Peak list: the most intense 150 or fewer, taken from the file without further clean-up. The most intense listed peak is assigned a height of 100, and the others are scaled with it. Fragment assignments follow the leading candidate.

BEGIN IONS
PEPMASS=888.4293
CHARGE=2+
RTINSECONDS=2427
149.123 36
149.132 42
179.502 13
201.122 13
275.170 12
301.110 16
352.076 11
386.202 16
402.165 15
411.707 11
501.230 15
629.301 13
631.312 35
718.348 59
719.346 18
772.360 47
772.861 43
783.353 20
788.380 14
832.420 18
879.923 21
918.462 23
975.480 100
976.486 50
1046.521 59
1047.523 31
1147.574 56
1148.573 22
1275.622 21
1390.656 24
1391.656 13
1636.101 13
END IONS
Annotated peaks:
y10 975.480
y7 718.348
y11 1046.521
y12 1147.574
y10 13C 976.486
y6 631.312
y11 13C 1047.523
y14 1390.656
y9 918.462
y12 13C 1148.573
precursor-NH3^2+ 879.923
y13 1275.622
b8-H2O 783.353
y7 13C 719.346
b4 386.202
b5 501.230
y16^2+ 788.380
b2 201.122
b6 629.301
y14 13C 1391.656
y2 275.170
Possible sequences:
#1 VTGQDQTAGSLSGGNQQK	99%
Modified residues: none
Elemental formula: C70H118N24O30
Theoretical neutral mass: 1774.8446 Da
Precursor error: -0.3 ppm
Bonds covered: 10 of 17

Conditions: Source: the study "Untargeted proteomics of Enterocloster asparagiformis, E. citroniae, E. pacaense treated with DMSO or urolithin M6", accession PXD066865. The sample: material: cell lysate; treatment: vehicle (DMSO); time: 4 h. Digestion of the proteins employed trypsin. Analysis was carried out on Orbitrap Fusion.